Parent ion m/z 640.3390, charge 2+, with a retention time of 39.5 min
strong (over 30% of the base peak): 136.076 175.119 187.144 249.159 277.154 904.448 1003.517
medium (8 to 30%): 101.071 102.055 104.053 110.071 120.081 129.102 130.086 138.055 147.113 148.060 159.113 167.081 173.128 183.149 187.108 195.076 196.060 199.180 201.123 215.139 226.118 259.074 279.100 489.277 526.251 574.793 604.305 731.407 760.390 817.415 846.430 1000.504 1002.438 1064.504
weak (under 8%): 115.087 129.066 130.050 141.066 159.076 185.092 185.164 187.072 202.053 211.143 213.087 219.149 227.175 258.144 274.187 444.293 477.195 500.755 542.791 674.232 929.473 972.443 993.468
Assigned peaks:
175.119 → y1
274.187 → y2
489.277 → y4
604.305 → y5
760.390 → y7
817.415 → y8
904.448 → y9
1003.517 → y10
277.154 → b2
249.159 → a2
159.113 → internal VS-CO
173.128 → internal TV-CO
187.108 → internal VS
201.123 → internal TV
136.076 → Imm-Y
Candidates: {"YIVSGGVDNTVR": "90%"}
Molecular formula: C55H90N16O19 | Explained intensity: 45% | Cleavages seen: 8 of 11 | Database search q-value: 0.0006 | Observed mass: 1278.663 Da | Order taken from the database: Y1-I2, G6-V7, N9-T10

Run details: In terms of species, the sample is from Drosophila melanogaster. Proteolysis was carried out with trypsin. Instrument: Q Exactive; fragmentation: HCD.